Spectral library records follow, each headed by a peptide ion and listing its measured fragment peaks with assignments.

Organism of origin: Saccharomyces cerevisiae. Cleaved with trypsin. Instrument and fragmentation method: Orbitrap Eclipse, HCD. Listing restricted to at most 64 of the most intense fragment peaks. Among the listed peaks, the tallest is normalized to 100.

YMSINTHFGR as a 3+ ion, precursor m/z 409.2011
115.087 2
119.049 2
120.081 4 imm F
126.092 23
128.082 3
136.076 20 imm Y
141.102 2
143.118 3
158.093 3 y1-NH3
159.092 2
169.134 2
173.129 10
175.120 18 y1
181.568 9
185.093 3
197.129 3
199.181 2
201.124 6
212.986 2
213.088 5
219.114 10
230.997 2
232.141 3 y2
235.112 81
242.151 2
246.157 4
251.140 4
251.151 2
253.094 3
253.122 100
267.117 3 a2
310.677 2
313.188 2
321.181 3
335.150 2
337.687 2
345.226 3
361.184 3
366.180 4 y6^2
379.210 4 y3
391.191 13
404.225 2
412.256 4
432.221 4
452.226 2
455.970 2
465.965 5
466.242 2 y8^2
503.258 7
504.261 8
516.268 4 y4
532.291 2
533.294 5
588.310 2
589.317 2
590.307 4
603.324 2
604.329 9
617.318 3 y5
646.331 2
674.367 3
705.333 3
719.357 6
731.360 7 y6
Estimated confidence: 0.99

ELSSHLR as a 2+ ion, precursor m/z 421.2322
102.055 9 a1
110.071 29 imm H
112.087 4 imm R-NH3
116.071 3
126.092 85
129.066 8
136.076 4
141.066 4
141.103 4
147.077 4
158.093 8 y1-NH3
170.118 5
173.129 15 internal-LS-CO
175.120 61 y1
181.570 4
197.129 39
201.124 4 internal-LS
211.108 3
212.140 3
213.135 18
215.115 4
215.140 67 a2
216.118 4
223.156 4 internal-HL-CO
225.099 6 internal-SH
225.124 6 b2-H2O
228.135 8
240.135 4
243.135 5 b2
245.077 4
250.989 4
251.151 4 internal-HL
255.146 5
256.651 13 y4^2
271.177 4 y2-NH3
272.173 37
288.204 26 y2
291.163 4 y5-H2O^2
294.121 5 internal-SSH-H2O
300.168 17 y5^2
312.131 13 internal-SSH
312.156 4 b3-H2O
356.710 4 y6^2
357.225 33
391.174 4
404.197 4
408.237 6 y3-NH3
409.232 14
412.226 10 precursor-H2O^2
425.215 6 internal-LSSH
425.263 24 y3
508.253 3
510.195 3
512.295 31 y4
520.264 5
537.290 15
581.318 6 y5-H2O
582.303 9 y5-NH3
599.327 100 y5
648.322 4
666.333 19
712.412 8 y6
764.332 7
781.359 43
Estimated confidence: 0.99